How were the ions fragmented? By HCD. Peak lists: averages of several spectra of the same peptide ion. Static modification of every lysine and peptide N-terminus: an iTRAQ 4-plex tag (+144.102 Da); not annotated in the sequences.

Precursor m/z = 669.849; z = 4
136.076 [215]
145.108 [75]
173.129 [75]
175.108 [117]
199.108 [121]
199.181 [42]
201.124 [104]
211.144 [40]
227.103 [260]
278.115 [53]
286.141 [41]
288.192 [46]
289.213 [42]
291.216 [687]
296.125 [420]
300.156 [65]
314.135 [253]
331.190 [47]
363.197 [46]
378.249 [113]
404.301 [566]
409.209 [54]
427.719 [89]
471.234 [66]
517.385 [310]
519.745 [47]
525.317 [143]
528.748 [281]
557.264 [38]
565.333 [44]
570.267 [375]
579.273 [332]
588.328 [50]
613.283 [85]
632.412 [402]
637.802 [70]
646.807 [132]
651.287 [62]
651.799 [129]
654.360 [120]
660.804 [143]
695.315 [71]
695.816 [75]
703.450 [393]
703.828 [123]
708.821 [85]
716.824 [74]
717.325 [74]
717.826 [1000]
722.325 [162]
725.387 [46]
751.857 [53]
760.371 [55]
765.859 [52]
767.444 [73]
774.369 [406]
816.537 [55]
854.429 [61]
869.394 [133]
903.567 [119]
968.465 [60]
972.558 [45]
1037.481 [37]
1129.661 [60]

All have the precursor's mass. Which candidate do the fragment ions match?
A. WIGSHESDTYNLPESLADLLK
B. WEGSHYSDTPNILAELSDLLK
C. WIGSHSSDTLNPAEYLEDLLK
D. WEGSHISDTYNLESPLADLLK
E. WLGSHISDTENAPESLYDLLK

A, which is WIGSHESDTYNLPESLADLLK. For the b and y ions, the match counts are 21 for A, 5 for B, 8 for C, 17 for D and 8 for E.

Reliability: 99%
Matched peaks: 136.076 -> Imm-Y, 145.108 -> tag ion, 173.129 -> int. SL-CO, 199.108 -> int. PE-CO, 201.124 -> int. SL, 211.144 -> int. LP, 227.103 -> int. PE, 278.115 -> int. YN, 291.216 -> y1, 296.125 -> int. PES-H2O, 300.156 -> int. LAD, 314.135 -> int. PES, 331.190 -> b1, 363.197 -> b5++, 404.301 -> y2, 427.719 -> b6++, 471.234 -> b7++, 517.385 -> y3, 519.745 -> b8-H2O++, 528.748 -> b8++, 565.333 -> y9++, 570.267 -> b9-H2O++, 579.273 -> b9++, 588.328 -> b4, 613.283 -> int. PESLAD, 632.412 -> y4, 651.799 -> b10-H2O++, 660.804 -> b10++, 703.450 -> y5, 708.821 -> b11-H2O++, 717.826 -> b11++, 725.387 -> b5, 765.859 -> b12-NH3++, 774.369 -> b12++, 816.537 -> y6, 854.429 -> b6, 903.567 -> y7, 1129.661 -> y9